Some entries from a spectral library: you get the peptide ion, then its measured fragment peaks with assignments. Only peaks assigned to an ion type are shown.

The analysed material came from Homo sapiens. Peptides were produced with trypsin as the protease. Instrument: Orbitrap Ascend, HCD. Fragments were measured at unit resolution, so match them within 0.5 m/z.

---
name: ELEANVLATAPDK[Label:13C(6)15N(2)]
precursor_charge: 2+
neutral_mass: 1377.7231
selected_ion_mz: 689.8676
mz: [137.10,155.08,215.12,225.08,367.17,539.28,610.34,681.07,723.48,822.59,936.60,1007.53,1008.56,1136.69]
intensity: [41,47,100,43,73,46,69,46,100,47,51,65,34,61]
assignment: ["y1-H2O","y1","a2","b2-H2O","y3","y5","y6","p-H2O^2","y7","y8","y9","y10","y10+i","y11"]
Assignment confidence: very strong

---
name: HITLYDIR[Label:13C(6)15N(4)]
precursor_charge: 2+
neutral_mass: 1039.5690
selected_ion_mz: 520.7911
mz: [136.08,167.15,185.13,223.09,251.16,298.16,352.27,689.38,743.43,773.49,790.50,903.62]
intensity: [9,8,17,66,33,91,6,11,15,28,100,35]
assignment: ["imm(Y)","y1-H2O","y1","a2","b2","y2","b3","y5","b6","y6-NH3","y6","y7"]
Assignment confidence: very strong

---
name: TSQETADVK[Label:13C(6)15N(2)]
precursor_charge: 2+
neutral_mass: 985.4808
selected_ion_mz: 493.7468
mz: [137.04,155.15,161.02,189.09,254.14,400.00,440.22,484.68,541.36,652.35,670.39,780.39,781.37,798.42,885.48]
intensity: [52,40,49,32,96,26,74,43,72,32,100,30,62,44,36]
assignment: ["y1-H2O","y1","a2","b2","y2","y7^2","y4","p-H2O^2","y5","y6-H2O","y6","y7-H2O","y7-NH3","y7","y8"]
Assignment confidence: very strong

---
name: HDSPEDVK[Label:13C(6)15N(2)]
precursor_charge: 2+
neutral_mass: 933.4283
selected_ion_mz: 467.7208
mz: [137.13,155.09,235.12,236.19,253.04,322.12,340.05,342.04,369.17,458.71,566.26,595.29,663.25,681.26,752.38,762.31,779.45,780.36,797.41]
intensity: [62,57,6,12,75,7,44,39,9,15,18,21,26,100,7,6,6,14,33]
assignment: ["y1-H2O","y1","b2-H2O","y2-H2O","b2","b3-H2O","b3","y6^2","y3","p-H2O^2","b5","y5","b6-H2O","b6","a7","b7-H2O","y7-H2O","b7 or y7-NH3","y7"]
Assignment confidence: very strong

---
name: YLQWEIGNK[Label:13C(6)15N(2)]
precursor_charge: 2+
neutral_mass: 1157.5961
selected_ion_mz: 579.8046
mz: [155.01,249.12,252.09,277.25,326.19,405.19,439.28,568.30,570.91,754.46,864.48,865.46,882.48,883.56,995.59]
intensity: [16,100,14,20,44,14,44,34,18,68,32,41,58,15,20]
assignment: ["y1","a2","y2-NH3","b2","y3","b3","y4","y5","p-H2O^2","y6","y7-H2O","y7-NH3","y7","y7+i","y8"]
Assignment confidence: very strong